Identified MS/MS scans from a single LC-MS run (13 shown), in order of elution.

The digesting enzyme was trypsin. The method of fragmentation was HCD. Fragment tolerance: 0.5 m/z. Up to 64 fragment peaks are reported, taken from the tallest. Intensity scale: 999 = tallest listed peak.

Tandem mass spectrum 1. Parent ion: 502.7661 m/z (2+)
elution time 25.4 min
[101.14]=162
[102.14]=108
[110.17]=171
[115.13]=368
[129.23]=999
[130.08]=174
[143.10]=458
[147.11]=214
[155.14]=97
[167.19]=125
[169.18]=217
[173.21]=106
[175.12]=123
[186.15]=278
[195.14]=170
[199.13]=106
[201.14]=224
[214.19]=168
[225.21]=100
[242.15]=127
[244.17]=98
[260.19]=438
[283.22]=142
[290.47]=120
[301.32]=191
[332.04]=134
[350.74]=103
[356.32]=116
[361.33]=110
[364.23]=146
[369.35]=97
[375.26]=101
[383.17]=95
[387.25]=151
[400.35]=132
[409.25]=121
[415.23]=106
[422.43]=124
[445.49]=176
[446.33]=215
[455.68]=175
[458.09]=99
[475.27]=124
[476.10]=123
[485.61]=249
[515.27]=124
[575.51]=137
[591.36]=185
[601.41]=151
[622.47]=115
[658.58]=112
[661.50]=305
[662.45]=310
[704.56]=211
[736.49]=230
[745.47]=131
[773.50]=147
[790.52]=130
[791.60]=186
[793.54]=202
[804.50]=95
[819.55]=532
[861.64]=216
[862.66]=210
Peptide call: GKDLSEDLK
P(correct): 99%
Order not shown by the fragments: G1-K2, S5-E6
Identified fragments:
ion	m/z
y1-H2O	129.23
y1	147.11
b2-NH3	169.18
b2	186.15
y2	260.19
b3-H2O	283.22
b3	301.32
y3	375.26
y5	591.36
y6	704.56
b7	745.47
y7	819.55

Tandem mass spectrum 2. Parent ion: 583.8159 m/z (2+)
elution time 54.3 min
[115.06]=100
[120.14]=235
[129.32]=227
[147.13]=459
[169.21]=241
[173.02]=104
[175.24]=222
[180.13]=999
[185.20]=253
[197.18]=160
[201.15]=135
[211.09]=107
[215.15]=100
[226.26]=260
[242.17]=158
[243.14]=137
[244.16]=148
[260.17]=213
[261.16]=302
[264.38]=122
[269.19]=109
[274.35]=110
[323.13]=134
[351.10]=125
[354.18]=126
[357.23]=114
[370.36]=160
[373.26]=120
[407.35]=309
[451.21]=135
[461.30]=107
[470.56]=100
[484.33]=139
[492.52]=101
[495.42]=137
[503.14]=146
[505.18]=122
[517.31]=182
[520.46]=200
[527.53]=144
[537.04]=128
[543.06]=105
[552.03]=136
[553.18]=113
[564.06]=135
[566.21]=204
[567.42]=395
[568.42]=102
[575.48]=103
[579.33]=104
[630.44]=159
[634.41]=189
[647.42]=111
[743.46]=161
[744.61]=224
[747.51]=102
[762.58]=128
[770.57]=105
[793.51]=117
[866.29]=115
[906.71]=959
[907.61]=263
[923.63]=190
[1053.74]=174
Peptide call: LM[Oxidation]GSNQIFLK
P(correct): 99%
Order not shown by the fragments: G3-S4, N5-Q6
Identified fragments:
ion	m/z
Imm-F	120.14
y1	147.13
y2	260.17
b2	261.16
y3	407.35
y4	520.46
y9^2+	527.53
b6	647.42
b7-NH3	743.46
y6	762.58
y8	906.71
y9	1053.74

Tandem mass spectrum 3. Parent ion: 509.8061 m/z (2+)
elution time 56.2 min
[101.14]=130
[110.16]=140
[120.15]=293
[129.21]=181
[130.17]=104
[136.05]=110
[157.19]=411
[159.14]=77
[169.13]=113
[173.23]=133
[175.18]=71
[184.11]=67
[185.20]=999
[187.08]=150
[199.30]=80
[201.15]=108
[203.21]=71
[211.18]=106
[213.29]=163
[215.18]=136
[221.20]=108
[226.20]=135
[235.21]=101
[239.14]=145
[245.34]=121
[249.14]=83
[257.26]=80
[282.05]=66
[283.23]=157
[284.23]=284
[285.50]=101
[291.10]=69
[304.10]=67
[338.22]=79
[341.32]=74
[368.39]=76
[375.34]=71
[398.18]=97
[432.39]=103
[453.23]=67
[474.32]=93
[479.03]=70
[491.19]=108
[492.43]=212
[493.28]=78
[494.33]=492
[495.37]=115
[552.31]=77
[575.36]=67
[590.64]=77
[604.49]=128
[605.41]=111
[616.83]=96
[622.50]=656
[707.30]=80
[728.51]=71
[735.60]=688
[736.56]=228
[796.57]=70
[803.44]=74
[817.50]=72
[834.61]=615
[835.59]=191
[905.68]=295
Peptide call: IAVIQGVYR
P(correct): 99%
Order not shown by the fragments: G6-V7
Identified fragments:
ion	m/z
Imm-Y	136.05
a2 or y1-H2O	157.19
y1	175.18
b2	185.20
b3	284.23
y2	338.22
y6^2+	368.39
y4	494.33
y4 isotope	495.37
y5	622.50
y6	735.60
y6 isotope	736.56
y7-NH3	817.50
y7	834.61
y7 isotope	835.59
y8	905.68

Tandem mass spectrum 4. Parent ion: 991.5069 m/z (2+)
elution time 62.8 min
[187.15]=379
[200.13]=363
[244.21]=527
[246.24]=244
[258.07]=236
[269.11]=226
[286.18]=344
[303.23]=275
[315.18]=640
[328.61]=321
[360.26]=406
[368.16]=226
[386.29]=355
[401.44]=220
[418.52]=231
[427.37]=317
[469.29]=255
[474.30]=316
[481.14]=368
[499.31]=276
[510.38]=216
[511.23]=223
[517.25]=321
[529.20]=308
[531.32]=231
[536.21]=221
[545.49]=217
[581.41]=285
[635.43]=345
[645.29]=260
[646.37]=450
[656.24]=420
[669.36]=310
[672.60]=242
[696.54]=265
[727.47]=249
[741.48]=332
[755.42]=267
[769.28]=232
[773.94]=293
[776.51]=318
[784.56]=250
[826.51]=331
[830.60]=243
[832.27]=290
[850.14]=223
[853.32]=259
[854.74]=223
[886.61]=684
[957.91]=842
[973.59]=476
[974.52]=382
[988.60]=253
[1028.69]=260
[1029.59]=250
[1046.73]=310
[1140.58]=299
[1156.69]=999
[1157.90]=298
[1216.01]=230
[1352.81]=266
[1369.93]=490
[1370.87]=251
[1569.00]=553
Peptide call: AQDVAQNVQAGAQQAAANVK
P(correct): 98%
Order not shown by the fragments: A1-Q2, A5-Q6, G11-A17, V19-K20
Identified fragments:
ion	m/z
b2	200.13
y2	246.24
b3	315.18
y3	360.26
a4	386.29
b7	727.47
b8	826.51
y10	957.91
y11	1028.69
y12	1156.69
y14-NH3	1352.81
y14	1369.93
y14 isotope	1370.87
y16	1569.00

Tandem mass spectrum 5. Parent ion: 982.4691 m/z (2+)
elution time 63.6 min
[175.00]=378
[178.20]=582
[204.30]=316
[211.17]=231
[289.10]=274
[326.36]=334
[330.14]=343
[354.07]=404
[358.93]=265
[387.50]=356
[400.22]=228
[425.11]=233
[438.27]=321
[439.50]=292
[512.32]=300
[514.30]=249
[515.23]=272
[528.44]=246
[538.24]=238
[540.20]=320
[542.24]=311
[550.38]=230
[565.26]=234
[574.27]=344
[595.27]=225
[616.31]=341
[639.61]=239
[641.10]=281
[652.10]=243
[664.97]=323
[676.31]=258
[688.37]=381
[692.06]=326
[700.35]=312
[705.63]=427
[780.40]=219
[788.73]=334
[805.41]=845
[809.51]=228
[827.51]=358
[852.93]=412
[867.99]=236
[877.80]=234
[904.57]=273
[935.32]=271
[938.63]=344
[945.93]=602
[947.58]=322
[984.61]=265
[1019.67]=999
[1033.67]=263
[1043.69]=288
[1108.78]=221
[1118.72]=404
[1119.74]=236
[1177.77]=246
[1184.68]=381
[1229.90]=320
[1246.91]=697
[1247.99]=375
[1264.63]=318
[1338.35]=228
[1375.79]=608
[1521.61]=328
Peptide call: ELEAM[Oxidation]GAQVTIEEDGTVR
P(correct): 90%
Order not shown by the fragments: E1-A4, M5-A7, T10-I11, E13-V17
Identified fragments:
ion	m/z
y1	175.00
y6	676.31
b7-H2O	700.35
y7	805.41
y9	1019.67
y10	1118.72
y10 isotope	1119.74
y11	1246.91
y11 isotope	1247.99
y14	1521.61

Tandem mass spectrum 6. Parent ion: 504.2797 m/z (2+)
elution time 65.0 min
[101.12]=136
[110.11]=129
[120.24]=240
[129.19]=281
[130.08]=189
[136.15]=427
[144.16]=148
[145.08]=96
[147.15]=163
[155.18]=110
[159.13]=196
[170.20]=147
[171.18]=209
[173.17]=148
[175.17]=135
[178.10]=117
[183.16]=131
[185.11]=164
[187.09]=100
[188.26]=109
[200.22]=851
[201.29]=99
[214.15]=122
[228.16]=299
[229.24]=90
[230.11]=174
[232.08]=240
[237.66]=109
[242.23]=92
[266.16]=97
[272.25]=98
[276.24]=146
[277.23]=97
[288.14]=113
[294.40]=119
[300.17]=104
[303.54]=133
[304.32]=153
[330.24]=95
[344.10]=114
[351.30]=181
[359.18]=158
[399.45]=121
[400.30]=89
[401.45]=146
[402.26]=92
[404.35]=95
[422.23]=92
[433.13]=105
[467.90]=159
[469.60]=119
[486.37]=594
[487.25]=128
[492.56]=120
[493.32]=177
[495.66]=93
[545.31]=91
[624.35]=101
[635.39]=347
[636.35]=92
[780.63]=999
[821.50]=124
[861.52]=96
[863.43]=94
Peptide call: NLSSIAAGFK
P(correct): 99%
Order not shown by the fragments: N1-L2, G8-F9
Identified fragments:
ion	m/z
Imm-F	120.24
y1-H2O	129.19
y1	147.15
a2	200.22
b2	228.16
y2-H2O	276.24
y3	351.30
b4	402.26
y4	422.23
y5	493.32
y8	780.63
b9	861.52

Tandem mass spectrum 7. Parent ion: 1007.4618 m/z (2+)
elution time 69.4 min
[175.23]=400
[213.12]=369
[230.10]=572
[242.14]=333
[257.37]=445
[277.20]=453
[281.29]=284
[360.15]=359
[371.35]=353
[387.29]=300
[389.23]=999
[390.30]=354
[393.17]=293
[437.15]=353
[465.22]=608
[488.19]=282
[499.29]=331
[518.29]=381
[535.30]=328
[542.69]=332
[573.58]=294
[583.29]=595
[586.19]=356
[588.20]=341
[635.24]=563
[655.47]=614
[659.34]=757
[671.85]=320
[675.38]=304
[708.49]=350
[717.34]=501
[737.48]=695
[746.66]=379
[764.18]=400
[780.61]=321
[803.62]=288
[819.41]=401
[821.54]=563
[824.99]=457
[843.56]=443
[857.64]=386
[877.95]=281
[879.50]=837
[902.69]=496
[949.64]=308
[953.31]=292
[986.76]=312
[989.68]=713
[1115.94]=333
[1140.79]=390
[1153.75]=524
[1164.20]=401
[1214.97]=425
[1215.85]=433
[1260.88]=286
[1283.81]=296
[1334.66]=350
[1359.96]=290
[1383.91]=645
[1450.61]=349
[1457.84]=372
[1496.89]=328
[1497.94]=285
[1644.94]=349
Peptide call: IGAFEIDDGELHGESPGDR
P(correct): 90%
Order not shown by the fragments: I1-A3, G9-H12, G13-D18
Identified fragments:
ion	m/z
y1	175.23
b3	242.14
b4-H2O	371.35
b4	389.23
b4 isotope	390.30
b5	518.29
y7	717.34
b7	746.66
b8-H2O	843.56
y16-H2O^2+	877.95
y11	1153.75
y13	1383.91
y14	1496.89
y14 isotope	1497.94

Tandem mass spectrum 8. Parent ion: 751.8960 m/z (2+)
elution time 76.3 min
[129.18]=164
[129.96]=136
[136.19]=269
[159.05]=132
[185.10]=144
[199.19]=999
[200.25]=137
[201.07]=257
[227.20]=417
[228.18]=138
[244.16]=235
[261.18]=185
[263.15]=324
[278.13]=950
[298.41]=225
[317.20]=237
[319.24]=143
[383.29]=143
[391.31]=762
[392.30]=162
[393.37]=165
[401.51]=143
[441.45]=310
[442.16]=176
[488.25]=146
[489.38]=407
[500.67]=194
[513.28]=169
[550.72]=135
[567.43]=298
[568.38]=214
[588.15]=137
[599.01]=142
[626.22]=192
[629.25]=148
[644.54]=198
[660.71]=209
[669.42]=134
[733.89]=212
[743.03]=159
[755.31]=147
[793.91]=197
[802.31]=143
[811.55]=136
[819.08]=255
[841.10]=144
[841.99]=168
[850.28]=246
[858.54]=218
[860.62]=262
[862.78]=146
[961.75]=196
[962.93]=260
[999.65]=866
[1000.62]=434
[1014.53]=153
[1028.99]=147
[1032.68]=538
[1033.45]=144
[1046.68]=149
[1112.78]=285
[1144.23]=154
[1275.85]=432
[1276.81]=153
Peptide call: YNLIPEGINGDAVK
P(correct): 90%
Order not shown by the fragments: Y1-N2, P5-N9, G10-D11, A12-K14
Identified fragments:
ion	m/z
y1-H2O	129.18
b2-NH3	261.18
b2	278.13
y3	317.20
b3	391.31
b3 isotope	392.30
y5	489.38
y10^2+	500.67
precursor-H2O^2+	743.03
y10	999.65
y10 isotope	1000.62
b9	1014.53
y11	1112.78

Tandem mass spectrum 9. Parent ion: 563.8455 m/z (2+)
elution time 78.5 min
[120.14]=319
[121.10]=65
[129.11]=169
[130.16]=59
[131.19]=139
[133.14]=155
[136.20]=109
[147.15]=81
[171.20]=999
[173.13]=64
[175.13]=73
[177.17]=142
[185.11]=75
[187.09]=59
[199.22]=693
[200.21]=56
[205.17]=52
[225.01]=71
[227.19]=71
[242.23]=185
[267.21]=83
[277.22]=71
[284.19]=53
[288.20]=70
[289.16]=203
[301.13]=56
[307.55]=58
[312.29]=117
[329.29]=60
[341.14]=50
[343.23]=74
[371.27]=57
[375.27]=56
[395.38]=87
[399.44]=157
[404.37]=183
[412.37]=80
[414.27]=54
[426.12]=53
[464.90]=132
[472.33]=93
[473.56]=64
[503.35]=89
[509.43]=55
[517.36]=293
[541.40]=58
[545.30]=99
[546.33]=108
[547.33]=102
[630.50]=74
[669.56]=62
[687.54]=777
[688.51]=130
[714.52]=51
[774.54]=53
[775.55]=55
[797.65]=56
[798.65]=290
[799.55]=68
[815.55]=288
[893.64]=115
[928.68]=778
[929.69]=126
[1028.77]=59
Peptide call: VVLQGILDAAK
P(correct): 99%
Order not shown by the fragments: none
Identified fragments:
ion	m/z
y1-H2O	129.11
y1	147.15
a2	171.20
b2	199.22
y3	289.16
b3	312.29
y8-H2O^2+	399.44
y4	404.37
a4	412.37
y9^2+	464.90
y5	517.36
y6	630.50
y7-H2O	669.56
y7	687.54
y7 isotope	688.51
y8-H2O	797.65
y8	815.55
y9	928.68
y9 isotope	929.69

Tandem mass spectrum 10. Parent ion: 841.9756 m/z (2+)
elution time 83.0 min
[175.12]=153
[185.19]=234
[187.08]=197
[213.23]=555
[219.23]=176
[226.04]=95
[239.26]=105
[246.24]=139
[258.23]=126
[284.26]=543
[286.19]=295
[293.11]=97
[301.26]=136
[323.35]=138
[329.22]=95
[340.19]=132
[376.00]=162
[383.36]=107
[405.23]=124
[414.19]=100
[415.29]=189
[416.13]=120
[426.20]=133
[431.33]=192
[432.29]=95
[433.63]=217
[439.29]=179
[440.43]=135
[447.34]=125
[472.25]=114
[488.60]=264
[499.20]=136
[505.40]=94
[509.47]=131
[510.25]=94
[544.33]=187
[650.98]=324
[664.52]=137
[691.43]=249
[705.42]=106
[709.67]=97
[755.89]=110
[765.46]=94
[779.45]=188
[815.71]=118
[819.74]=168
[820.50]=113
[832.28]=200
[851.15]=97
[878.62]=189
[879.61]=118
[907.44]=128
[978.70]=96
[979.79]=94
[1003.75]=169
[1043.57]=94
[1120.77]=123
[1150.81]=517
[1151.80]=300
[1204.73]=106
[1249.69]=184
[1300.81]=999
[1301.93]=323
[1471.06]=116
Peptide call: IVAVPSLGNTQDISLR
P(correct): 90%
Order not shown by the fragments: I1-V2, P5-L7, G8-D12, I13-L15
Identified fragments:
ion	m/z
y1	175.12
a2	185.19
b2	213.23
b3	284.26
b4	383.36
y4	488.60
y12^2+	650.98
y9	1003.75
y12	1300.81
y12 isotope	1301.93
y14	1471.06

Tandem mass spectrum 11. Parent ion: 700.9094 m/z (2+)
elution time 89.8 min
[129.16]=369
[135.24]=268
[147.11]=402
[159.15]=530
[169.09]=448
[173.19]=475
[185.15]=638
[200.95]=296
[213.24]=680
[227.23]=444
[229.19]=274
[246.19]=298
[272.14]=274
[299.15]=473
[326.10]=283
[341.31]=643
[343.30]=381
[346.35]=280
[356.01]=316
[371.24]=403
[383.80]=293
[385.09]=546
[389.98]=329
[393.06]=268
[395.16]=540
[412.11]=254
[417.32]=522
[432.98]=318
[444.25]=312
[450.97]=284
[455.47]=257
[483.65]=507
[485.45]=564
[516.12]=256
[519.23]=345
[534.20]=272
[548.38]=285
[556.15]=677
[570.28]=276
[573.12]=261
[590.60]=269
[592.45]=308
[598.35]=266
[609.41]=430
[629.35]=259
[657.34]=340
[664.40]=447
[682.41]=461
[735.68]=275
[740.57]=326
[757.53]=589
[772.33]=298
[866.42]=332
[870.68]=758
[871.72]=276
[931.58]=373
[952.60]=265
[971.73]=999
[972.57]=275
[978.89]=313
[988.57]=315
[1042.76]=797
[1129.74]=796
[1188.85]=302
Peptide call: SALSATLQIVAAQK
P(correct): 99%
Order not shown by the fragments: S1-A2, I9-V10, A12-Q13
Identified fragments:
ion	m/z
y1-H2O	129.16
y1	147.11
b2	159.15
b3	272.14
b4-H2O	341.31
y3	346.35
y4	417.32
y6	629.35
y7	757.53
y8	870.68
y8 isotope	871.72
y9	971.73
y9 isotope	972.57
y10	1042.76
y11	1129.74

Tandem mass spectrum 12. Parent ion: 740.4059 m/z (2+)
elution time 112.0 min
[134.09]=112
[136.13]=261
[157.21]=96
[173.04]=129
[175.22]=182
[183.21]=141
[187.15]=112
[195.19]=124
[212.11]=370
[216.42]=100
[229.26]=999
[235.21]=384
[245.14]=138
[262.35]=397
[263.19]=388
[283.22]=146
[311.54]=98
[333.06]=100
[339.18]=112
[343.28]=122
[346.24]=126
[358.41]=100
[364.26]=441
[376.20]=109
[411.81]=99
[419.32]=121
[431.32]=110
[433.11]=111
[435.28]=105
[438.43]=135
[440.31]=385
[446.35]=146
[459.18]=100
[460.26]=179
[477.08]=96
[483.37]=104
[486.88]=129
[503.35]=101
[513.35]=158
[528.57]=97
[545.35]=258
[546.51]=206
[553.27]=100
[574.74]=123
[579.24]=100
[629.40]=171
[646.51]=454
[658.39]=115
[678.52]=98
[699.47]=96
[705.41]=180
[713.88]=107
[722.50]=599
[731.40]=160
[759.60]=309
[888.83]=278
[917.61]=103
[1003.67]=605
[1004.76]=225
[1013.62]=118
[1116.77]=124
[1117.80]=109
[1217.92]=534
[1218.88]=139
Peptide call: VYTLDELTGLLSR
P(correct): 99%
Order not shown by the fragments: V1-Y2, D5-E6, G9-L11
Identified fragments:
ion	m/z
Imm-Y	136.13
y1-H2O	157.21
y1	175.22
a2	235.21
b2-H2O or y2-NH3	245.14
y2	262.35
b3-H2O	346.24
b3	364.26
y5	545.35
y6	646.51
precursor-H2O^2+	731.40
y7	759.60
b8-H2O	917.61
y9	1003.67
y9 isotope	1004.76
y10	1116.77
y10 isotope	1117.80
y11	1217.92
y11 isotope	1218.88

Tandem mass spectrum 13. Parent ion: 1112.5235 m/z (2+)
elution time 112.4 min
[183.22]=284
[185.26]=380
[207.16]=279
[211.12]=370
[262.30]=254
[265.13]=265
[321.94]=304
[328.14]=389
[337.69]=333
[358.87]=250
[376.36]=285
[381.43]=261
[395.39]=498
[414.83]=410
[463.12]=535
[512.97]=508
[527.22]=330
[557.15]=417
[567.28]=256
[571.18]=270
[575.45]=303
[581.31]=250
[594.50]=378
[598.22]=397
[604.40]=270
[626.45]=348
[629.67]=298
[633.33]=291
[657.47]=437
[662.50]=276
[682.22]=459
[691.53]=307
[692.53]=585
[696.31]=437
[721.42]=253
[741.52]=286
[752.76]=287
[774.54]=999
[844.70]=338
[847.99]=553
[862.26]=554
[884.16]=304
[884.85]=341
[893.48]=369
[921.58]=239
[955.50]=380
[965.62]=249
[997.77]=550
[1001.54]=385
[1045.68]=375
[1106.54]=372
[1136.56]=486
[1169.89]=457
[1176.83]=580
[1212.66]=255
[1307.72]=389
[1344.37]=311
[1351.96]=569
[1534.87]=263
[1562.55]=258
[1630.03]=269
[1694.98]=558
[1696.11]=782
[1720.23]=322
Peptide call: VEVTTPEEYMGDVIGDLNSR
P(correct): 90%
Order not shown by the fragments: V1-V3, P6-Y9, G11-V13, I14-G15, D16-L17, S19-R20
Identified fragments:
ion	m/z
y2	262.30
b3	328.14
y3	376.36
y5	604.40
y7	774.54
y15^2+	847.99
y10	1045.68
y11	1176.83
y15	1694.98